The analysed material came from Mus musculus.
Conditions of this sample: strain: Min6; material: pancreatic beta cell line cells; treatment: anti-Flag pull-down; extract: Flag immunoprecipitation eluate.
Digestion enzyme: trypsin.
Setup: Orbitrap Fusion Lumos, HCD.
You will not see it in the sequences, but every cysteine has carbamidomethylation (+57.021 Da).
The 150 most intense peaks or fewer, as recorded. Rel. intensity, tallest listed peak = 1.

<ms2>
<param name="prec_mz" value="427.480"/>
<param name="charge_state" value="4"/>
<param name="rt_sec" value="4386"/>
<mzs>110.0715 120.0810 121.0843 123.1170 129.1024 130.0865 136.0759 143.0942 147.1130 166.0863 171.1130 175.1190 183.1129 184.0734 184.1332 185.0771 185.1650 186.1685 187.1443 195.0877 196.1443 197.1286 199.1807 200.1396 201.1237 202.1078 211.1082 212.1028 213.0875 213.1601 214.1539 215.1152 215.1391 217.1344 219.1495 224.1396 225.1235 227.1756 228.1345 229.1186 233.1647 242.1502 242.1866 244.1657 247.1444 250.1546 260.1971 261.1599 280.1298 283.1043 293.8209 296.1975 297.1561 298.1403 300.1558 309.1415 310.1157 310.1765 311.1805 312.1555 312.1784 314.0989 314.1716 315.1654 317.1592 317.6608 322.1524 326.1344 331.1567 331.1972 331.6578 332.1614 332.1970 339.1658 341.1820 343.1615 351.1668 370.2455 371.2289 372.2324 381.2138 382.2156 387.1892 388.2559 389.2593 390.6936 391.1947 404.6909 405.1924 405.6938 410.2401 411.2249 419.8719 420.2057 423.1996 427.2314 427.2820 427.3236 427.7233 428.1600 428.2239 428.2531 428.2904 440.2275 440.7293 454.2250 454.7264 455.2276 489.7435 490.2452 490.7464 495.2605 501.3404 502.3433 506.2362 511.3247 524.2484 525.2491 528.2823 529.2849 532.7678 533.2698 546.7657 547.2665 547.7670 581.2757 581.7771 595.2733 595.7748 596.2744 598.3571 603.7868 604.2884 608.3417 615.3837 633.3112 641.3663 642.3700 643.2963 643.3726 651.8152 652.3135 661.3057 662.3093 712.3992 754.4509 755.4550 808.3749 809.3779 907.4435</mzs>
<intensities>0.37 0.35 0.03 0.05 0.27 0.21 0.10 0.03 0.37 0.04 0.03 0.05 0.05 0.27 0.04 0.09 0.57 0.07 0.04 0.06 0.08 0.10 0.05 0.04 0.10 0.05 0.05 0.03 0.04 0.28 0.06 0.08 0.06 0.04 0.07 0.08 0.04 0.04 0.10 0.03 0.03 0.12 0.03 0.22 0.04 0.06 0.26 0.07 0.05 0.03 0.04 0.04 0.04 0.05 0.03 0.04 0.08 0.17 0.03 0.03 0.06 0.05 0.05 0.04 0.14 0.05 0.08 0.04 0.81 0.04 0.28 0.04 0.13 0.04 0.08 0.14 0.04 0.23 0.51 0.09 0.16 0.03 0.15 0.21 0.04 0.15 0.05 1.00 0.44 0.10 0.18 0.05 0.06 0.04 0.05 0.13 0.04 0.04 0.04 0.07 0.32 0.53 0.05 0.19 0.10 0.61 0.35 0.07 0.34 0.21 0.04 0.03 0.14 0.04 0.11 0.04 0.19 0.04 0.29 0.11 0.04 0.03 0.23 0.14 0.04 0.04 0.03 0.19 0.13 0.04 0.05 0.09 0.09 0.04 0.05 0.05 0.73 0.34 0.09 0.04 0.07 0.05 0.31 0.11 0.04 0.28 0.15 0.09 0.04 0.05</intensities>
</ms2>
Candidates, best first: {"HGDLTHFVANNLQLK": "99%"}
Modified residues: none
Elemental formula: C76H119N23O22
Monoisotopic mass: 1705.8900 Da
Explained intensity: 57%
Bond coverage: 13 of 14
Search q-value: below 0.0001
Protein's organism: Mus musculus
Observed mass: 1705.891 Da
Residues whose order the peaks leave open: H1-G2
Peak identities: 110.0715 -> Imm-H; 120.0810 -> Imm-F; 121.0843 -> Imm-F isotope; 129.1024 -> y1-H2O+; 130.0865 -> y1-NH3+; 147.1130 -> y1+; 171.1130 -> internal VA; 187.1443 -> internal LT-CO; 195.0877 -> b2+; 197.1286 -> internal LT-H2O; 200.1396 -> internal NL-CO; 201.1237 -> internal DL-CO; 212.1028 -> b4++; 214.1539 -> internal LQ-CO; 215.1391 -> internal LT; 219.1495 -> internal FV-CO; 228.1345 -> internal NL; 229.1186 -> internal DL; 242.1502 -> internal LQ; 242.1866 -> y2-H2O+; 247.1444 -> internal FV; 260.1971 -> y2+; 310.1157 -> b3+; 322.1524 -> b6-H2O++; 331.1567 -> b6++; 331.6578 -> b6++ isotope; 332.1614 -> b6++ 2nd isotope; 370.2455 -> y3-H2O+; 371.2289 -> y3-NH3+; 372.2324 -> y3-NH3+ isotope; 387.1892 -> internal GDLT; 388.2559 -> y3+; 389.2593 -> y3+ isotope; 404.6909 -> b7++; 405.1924 -> b7++ isotope; 405.6938 -> b7++ 2nd isotope; 423.1996 -> b4+; 454.2250 -> b8++; 454.7264 -> b8++ isotope; 455.2276 -> b8++ 2nd isotope; 489.7435 -> b9++; 490.2452 -> b9++ isotope; 490.7464 -> b9++ 2nd isotope; 501.3404 -> y4+; 502.3433 -> y4+ isotope; 506.2362 -> b5-H2O+; 524.2484 -> b5+; 525.2491 -> b5+ isotope; 546.7657 -> b10++; 547.2665 -> b10++ isotope; 547.7670 -> b10++ 2nd isotope; 595.2733 -> b11-NH3++; 595.7748 -> b11-NH3++ isotope; 596.2744 -> b11-NH3++ 2nd isotope; 598.3571 -> y5-NH3+; 603.7868 -> b11++; 604.2884 -> b11++ isotope; 615.3837 -> y5+; 633.3112 -> a6+; 643.2963 -> b6-H2O+; 651.8152 -> b12-NH3++; 652.3135 -> b12-NH3++ isotope; 661.3057 -> b6+; 662.3093 -> b6+ isotope; 712.3992 -> y6-NH3+; 808.3749 -> b7+; 809.3779 -> b7+ isotope; 907.4435 -> b8+